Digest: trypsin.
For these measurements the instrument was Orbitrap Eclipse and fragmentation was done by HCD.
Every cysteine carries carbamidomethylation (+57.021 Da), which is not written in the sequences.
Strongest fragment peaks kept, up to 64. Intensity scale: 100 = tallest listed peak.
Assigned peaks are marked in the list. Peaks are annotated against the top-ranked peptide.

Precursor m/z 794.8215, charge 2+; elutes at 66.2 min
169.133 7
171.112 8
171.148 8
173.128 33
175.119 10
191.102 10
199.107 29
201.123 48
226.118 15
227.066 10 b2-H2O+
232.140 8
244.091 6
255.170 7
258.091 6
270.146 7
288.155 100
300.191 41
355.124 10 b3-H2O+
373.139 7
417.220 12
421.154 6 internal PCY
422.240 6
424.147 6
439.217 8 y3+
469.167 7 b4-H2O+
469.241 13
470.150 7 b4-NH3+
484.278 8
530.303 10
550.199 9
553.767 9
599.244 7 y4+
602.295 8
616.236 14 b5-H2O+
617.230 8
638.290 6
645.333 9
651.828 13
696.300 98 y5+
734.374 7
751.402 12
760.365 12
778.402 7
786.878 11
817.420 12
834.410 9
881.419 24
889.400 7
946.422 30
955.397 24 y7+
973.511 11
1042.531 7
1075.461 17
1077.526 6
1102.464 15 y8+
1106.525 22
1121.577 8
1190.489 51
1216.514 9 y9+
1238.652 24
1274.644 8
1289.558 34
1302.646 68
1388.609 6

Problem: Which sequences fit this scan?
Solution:
- EDQNFCVPCYEK - 99%
Probable co-eluting peptide: SLVVDEGEDDLGQGR (2+, m/z 794.87): y1+ 175.119, b2+ 201.123, y2+ 232.140, b3+ 300.191, y4+ 417.220, y5+ 530.303, y6+ 645.333, y8+ 889.400, y9+ 946.422, y10+ 1075.461, y11+ 1190.489, y12+ 1289.558